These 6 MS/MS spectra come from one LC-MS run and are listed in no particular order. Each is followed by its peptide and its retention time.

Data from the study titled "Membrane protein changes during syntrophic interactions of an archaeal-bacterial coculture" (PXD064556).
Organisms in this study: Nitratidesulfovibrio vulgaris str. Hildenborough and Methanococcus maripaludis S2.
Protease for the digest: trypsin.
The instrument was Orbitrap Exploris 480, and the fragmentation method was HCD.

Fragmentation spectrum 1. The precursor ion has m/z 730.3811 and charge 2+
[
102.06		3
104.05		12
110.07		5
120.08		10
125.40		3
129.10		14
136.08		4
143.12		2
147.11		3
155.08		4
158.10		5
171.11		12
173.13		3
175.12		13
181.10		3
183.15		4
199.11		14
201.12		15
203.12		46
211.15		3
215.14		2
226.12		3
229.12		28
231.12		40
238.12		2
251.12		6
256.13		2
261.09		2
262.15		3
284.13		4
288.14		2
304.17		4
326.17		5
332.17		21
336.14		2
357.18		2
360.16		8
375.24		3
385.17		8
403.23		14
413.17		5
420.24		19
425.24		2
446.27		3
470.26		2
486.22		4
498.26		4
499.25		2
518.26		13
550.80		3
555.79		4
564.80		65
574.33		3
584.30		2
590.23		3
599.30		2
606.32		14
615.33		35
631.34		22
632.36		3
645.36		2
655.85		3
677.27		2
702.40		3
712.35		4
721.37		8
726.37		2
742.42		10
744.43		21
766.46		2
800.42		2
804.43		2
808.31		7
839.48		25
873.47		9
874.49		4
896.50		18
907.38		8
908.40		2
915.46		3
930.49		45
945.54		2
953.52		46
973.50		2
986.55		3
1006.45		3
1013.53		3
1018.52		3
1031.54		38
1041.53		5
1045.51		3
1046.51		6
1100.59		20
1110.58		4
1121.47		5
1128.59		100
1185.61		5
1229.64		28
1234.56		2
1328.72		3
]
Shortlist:
1) MVTPTGEIIDVER [0.99]
Identified fragments: 102.06 [imm. E] | 104.05 [imm. M] | 171.11 [internal-TP-CO] | 173.13 [internal-VT-CO] | 175.12 [y1+] | 181.10 [internal-TP-H2O] | 199.11 [internal-TP] | 201.12 [internal-VT] | 203.12 [a2+] | 229.12 [internal-ID] | 231.12 [b2+] | 238.12 [internal-PTG-H2O] | 256.13 [internal-PTG] | 304.17 [y2+] | 332.17 [b3+] | 357.18 [internal-TPTG] | 385.17 [internal-PTGE] | 403.23 [y3+] | 498.26 [internal-PTGEI] | 518.26 [y4+] | 555.79 [y10-H2O++] | 564.80 [y10++] | 606.32 [y11-H2O++] | 615.33 [y11++] | 631.34 [y5+] | 655.85 [y12-H2O++] | 721.37 [parent-H2O++] | 744.43 [y6+] | 873.47 [y7+] | 930.49 [y8+] | 1013.53 [y9-H2O+] | 1031.54 [y9+] | 1110.58 [y10-H2O+] | 1128.59 [y10+] | 1229.64 [y11+] | 1328.72 [y12+]
RT: 28.2 min

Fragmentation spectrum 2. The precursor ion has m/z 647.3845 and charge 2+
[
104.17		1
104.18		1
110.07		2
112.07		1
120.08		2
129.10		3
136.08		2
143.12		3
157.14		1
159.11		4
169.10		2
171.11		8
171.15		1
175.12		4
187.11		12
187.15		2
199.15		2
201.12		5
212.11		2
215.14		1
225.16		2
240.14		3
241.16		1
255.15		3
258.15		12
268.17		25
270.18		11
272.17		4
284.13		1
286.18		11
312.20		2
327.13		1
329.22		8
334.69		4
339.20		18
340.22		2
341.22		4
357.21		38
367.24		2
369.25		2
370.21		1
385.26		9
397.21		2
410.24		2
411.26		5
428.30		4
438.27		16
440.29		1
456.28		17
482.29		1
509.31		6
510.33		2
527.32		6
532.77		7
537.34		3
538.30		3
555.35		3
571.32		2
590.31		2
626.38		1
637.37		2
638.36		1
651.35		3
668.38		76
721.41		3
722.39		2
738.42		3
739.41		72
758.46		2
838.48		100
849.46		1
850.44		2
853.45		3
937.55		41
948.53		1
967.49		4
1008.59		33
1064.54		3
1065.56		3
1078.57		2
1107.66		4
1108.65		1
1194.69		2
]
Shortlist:
1) VSVAVVAPGELPR [0.99]
Identified fragments: 143.12 [internal-VA-CO] | 159.11 [a2+] | 169.10 [b2-H2O+] | 171.11 [internal-VA] | 171.15 [internal-VV-CO] | 175.12 [y1+] | 187.11 [b2+] | 199.15 [internal-VV] | 240.14 [internal-SVA-H2O] | 255.15 [y2-NH3+] | 258.15 [internal-SVA] | 268.17 [b3-H2O+] | 270.18 [internal-VAV] | 272.17 [y2+] | 286.18 [b3+] | 329.22 [a4+] | 334.69 [y6++] | 339.20 [b4-H2O+] | 341.22 [internal-AVVA] | 357.21 [b4+] | 367.24 [internal-VVAP] | 369.25 [internal-VAVV] | 370.21 [y7++] | 385.26 [y3+] | 397.21 [internal-PGEL] | 438.27 [b5-H2O+] | 456.28 [b5+] | 537.34 [b6-H2O+] | 555.35 [b6+] | 571.32 [y5+] | 651.35 [y6-NH3+] | 668.38 [y6+] | 721.41 [y7-H2O+] | 722.39 [y7-NH3+] | 739.41 [y7+] | 838.48 [y8+] | 937.55 [y9+] | 1008.59 [y10+] | 1107.66 [y11+] | 1194.69 [y12+]
RT: 26.7 min

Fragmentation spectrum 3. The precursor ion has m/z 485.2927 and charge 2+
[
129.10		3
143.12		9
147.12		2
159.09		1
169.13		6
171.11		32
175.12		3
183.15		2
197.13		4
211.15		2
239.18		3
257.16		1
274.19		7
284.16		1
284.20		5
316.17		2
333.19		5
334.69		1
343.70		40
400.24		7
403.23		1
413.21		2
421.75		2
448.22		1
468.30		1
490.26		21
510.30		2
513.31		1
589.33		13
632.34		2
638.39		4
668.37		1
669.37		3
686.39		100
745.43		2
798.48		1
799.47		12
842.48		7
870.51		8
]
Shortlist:
1) VALPVSEVR [0.99]
Identified fragments: 143.12 [a2+] | 169.13 [internal-PV-CO] | 171.11 [b2+] | 175.12 [y1+] | 183.15 [internal-LP-CO] | 197.13 [internal-PV] | 211.15 [internal-LP] | 257.16 [y2-NH3+] | 274.19 [y2+] | 284.16 [internal-PVS] | 284.20 [b3+] | 334.69 [y6-H2O++] | 343.70 [y6++] | 400.24 [y7++] | 403.23 [y3+] | 413.21 [internal-PVSE] | 490.26 [y4+] | 589.33 [y5+] | 668.37 [y6-H2O+] | 669.37 [y6-NH3+] | 686.39 [y6+] | 799.47 [y7+] | 870.51 [y8+]
Likely co-fragmented peptide: KPLAIDWK (2+), giving 147.12 [y1+] | 333.19 [y2+] | 448.22 [y3+] | 638.39 [b6+] | 745.43 [y6+] | 842.48 [y7+]
RT: 21.6 min

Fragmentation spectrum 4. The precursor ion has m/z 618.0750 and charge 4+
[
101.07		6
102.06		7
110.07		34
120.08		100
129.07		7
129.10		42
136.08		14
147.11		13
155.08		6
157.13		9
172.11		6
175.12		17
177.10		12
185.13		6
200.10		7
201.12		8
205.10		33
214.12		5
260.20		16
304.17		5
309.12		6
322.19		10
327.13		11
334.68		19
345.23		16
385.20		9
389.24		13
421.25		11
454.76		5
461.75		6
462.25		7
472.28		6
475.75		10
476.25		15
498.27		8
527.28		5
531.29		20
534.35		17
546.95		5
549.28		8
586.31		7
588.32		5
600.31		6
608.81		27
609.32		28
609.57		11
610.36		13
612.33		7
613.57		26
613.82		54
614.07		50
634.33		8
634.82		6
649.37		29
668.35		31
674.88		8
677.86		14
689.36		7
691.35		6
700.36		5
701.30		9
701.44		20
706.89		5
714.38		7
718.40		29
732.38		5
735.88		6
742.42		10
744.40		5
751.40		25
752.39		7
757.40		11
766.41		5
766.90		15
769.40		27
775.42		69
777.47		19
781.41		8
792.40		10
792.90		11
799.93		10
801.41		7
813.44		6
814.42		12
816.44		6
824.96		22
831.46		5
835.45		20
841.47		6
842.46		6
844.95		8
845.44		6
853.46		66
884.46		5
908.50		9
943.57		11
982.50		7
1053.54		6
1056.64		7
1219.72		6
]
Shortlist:
1) QAGFKGELHFSTLANVTHADGLR [0.99]
Identified fragments: 101.07 [a1+] | 102.06 [imm. E] | 110.07 [imm. H] | 120.08 [imm. F] | 172.11 [a2+] | 175.12 [y1+] | 200.10 [b2+] | 334.68 [y6++] | 345.23 [y3+] | 385.20 [y7++] | 475.75 [b9-H2O++] | 476.25 [b9-NH3++] | 527.28 [y10++] | 531.29 [y5+] | 546.95 [y15+++] | 549.28 [b10-H2O++] | 613.57 [parent-H2O++++] | 613.82 [parent-NH3++++] | 614.07 [parent-NH3++++ 13C] | 668.35 [y6+] | 677.86 [y13++] | 689.36 [y19+++] | 700.36 [b13-NH3++] | 735.88 [b14-NH3++] | 751.40 [y14++] | 757.40 [y21+++] | 769.40 [y7+] | 792.40 [b15-H2O++] | 792.90 [b15-NH3++] | 801.41 [b15++] | 813.44 [b8-H2O+] | 814.42 [b8-NH3+] | 982.50 [y9+] | 1053.54 [y10+]
Likely co-fragmented peptide: FGVNSEYLNKGAAIEIK (3+), giving 147.11 [y1+] | 205.10 [b2+] | 260.20 [y2+] | 304.17 [b3+] | 389.24 [y3+] | 1056.64 [y10+] | 1219.72 [y11+]
RT: 27.3 min

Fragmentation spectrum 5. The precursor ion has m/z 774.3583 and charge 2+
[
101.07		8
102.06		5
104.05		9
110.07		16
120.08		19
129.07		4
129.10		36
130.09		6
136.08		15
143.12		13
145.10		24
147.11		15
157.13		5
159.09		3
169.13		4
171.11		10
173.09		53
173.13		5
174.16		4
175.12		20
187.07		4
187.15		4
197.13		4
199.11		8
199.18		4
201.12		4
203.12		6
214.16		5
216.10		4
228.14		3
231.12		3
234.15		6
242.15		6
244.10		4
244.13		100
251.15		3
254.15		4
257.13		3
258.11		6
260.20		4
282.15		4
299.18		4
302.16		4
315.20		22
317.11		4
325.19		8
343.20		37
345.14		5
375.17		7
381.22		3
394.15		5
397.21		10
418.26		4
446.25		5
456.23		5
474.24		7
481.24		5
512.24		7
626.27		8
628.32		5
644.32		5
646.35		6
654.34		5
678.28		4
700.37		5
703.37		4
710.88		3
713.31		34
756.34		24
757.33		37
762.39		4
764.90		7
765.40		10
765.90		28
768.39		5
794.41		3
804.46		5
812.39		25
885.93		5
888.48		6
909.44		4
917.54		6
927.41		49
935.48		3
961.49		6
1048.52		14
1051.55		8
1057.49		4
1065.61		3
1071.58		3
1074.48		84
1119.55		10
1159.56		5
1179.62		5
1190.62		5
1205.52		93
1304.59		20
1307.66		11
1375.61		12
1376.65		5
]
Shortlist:
1) TAAVMFDVSNDYSK [0.99]
Identified fragments: 104.05 [imm. M] | 120.08 [imm. F] | 129.10 [y1-H2O+] | 130.09 [y1-NH3+] | 136.08 [imm. Y] | 143.12 [internal-AV-CO] | 145.10 [a2+] | 147.11 [y1+] | 171.11 [internal-AV] | 173.09 [b2+] | 203.12 [internal-VM-CO] | 231.12 [internal-VM] | 234.15 [y2+] | 242.15 [internal-AAV] | 244.13 [b3+] | 302.16 [internal-AVM] | 315.20 [a4+] | 317.11 [internal-SND] | 325.19 [b4-H2O+] | 343.20 [b4+] | 394.15 [internal-MFD] | 397.21 [y3+] | 446.25 [a5+] | 456.23 [b5-H2O+] | 474.24 [b5+] | 512.24 [y4+] | 713.31 [y6+] | 812.39 [y7+] | 927.41 [y8+] | 1074.48 [y9+] | 1205.52 [y10+] | 1304.59 [y11+]
RT: 28.3 min

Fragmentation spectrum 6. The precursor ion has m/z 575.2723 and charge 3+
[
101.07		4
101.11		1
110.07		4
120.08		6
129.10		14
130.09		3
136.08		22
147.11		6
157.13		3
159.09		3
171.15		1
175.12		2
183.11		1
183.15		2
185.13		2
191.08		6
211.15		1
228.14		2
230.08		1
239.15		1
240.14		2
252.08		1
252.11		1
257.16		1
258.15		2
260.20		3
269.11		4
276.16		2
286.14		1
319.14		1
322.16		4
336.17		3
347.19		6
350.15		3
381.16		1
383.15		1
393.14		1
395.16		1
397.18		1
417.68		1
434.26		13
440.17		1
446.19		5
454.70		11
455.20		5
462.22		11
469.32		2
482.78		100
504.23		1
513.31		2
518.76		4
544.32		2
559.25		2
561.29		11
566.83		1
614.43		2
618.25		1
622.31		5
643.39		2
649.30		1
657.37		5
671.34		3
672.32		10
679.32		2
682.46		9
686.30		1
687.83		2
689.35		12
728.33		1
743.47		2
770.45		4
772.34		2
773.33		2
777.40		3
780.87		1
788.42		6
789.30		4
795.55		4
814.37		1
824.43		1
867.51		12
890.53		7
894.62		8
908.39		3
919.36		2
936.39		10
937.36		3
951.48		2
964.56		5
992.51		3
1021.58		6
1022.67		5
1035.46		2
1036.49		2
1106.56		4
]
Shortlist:
1) YWMHNGFVQVDAEK [0.99]
Identified fragments: 101.07 [imm. Q] | 101.11 [imm. K] | 110.07 [imm. H] | 120.08 [imm. F] | 129.10 [y1-H2O+] | 130.09 [y1-NH3+] | 136.08 [imm. Y] | 147.11 [y1+] | 159.09 [imm. W] | 258.15 [y2-H2O+] | 276.16 [y2+] | 286.14 [internal-VDA] | 319.14 [internal-NGF] | 322.16 [a2+] | 336.17 [y6-H2O++] | 347.19 [y3+] | 350.15 [b2+] | 383.15 [internal-MHN] | 395.16 [b6++] | 440.17 [internal-MHNG] | 462.22 [y4+] | 561.29 [y5+] | 618.25 [b4+] | 622.31 [y11++] | 671.34 [y6-H2O+] | 672.32 [y6-NH3+] | 679.32 [y12-NH3++] | 687.83 [y12++] | 689.35 [y6+] | 772.34 [y13-NH3++] | 780.87 [y13++] | 788.42 [y7+] | 908.39 [a7+] | 919.36 [b7-NH3+] | 936.39 [b7+] | 992.51 [y9+] | 1035.46 [b8+] | 1106.56 [y10+]
Likely co-fragmented peptide: ALPPLGSPAGLR (2+), giving 175.12 [y1+] | 185.13 [b2+] | 513.31 [y5+] | 657.37 [y7+] | 770.45 [y8+] | 867.51 [y9+] | 964.56 [y10+]
RT: 26.5 min